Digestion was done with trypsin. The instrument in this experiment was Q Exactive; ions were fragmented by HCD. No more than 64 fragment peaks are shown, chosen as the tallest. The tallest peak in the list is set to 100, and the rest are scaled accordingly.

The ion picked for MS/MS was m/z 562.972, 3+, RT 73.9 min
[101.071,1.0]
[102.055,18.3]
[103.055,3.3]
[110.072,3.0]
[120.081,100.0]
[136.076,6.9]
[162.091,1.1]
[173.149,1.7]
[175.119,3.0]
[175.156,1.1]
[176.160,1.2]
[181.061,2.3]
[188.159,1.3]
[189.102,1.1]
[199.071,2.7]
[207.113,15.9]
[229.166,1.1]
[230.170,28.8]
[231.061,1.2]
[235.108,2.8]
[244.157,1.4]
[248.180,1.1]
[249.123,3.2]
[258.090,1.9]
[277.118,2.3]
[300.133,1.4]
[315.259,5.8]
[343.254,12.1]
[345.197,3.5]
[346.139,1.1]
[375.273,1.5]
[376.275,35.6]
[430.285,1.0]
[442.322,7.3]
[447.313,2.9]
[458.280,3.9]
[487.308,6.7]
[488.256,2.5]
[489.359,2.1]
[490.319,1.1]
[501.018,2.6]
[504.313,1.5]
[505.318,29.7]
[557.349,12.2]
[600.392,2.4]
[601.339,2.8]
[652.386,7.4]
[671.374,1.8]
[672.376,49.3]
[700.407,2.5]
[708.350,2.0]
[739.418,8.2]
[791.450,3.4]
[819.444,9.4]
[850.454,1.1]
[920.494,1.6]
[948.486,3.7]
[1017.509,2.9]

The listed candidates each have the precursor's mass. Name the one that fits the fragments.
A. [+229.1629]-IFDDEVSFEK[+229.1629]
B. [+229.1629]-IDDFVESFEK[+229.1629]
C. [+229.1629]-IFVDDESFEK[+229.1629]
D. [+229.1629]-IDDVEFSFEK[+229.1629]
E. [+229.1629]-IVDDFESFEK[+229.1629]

Candidate E: [+229.1629]-IVDDFESFEK[+229.1629].

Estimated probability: 99%
Explained peaks:
* 102.055 = E immonium
* 120.081 = F immonium
* 207.113 = SF-CO internal
* 230.170 = tag ion
* 231.061 = DD internal
* 235.108 = SF internal
* 244.157 = y2-H2O++
* 249.123 = FE-CO internal
* 277.118 = FE internal
* 315.259 = a1+
* 343.254 = b1+
* 376.275 = y1+
* 442.322 = b2+
* 487.308 = y2-H2O+
* 505.318 = y2+
* 557.349 = b3+
* 652.386 = y3+
* 672.376 = b4+
* 739.418 = y4+
* 791.450 = a5+
* 819.444 = b5+
* 850.454 = y5-H2O+
* 920.494 = a6+
* 948.486 = b6+
* 1017.509 = b7-H2O+